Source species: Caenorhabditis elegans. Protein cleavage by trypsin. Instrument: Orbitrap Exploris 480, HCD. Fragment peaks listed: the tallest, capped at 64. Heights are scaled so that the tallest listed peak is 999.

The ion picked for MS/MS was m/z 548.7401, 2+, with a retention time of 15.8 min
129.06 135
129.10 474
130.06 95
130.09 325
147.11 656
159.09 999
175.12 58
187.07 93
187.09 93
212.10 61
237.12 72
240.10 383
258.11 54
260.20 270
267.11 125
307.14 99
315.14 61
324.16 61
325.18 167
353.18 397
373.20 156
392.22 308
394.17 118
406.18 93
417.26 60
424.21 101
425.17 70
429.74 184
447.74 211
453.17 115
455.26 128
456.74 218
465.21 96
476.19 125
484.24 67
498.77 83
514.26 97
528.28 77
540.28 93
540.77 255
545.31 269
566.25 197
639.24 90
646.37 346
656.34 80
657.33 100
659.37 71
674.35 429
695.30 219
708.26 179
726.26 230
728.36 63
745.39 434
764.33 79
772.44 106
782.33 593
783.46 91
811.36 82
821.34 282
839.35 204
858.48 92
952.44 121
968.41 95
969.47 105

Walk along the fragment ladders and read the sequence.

Charge 2+ and m/z 548.7401 put the neutral mass of the precursor at 1095.466 Da.

The y ions, taken from the C-terminus, build up from water plus a proton (19.018):
y1 147.11: +128.09 = K
y2 307.14: +160.03 = C(+57.02)
y3 394.17: +87.03 = S
y4 465.21: +71.04 = A
y5 566.25: +101.04 = T
y6 695.30: +129.05 = E
y7 782.33: +87.03 = S
y8 968.41: +186.08 = W
Delta mass, final y ion to intact peptide (MH+): 128.06 = a gap that could be Q, or A + G

We read the b series from the N-terminus, starting from a proton (1.007):
b? 129.06: +128.05 = a gap that could be Q, or A + G
b? 315.14: +186.08 = W

Sequence with mass gaps: <128.05>WSETASC(cam)K.

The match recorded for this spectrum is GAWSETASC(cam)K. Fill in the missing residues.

Gap 128.05 -> GA (128.059)
The peptide's calculated mass is 1095.466 Da.

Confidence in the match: 99%
Marked peaks:
147.11  y1
307.14  y2
394.17  y3
465.21  y4
566.25  y5
695.30  y6
782.33  y7
968.41  y8
129.06  b2
315.14  b3
129.10  y1-H2O
130.09  y1-NH3
764.33  y7-H2O
476.19  y8-NH3++
159.09  Imm-W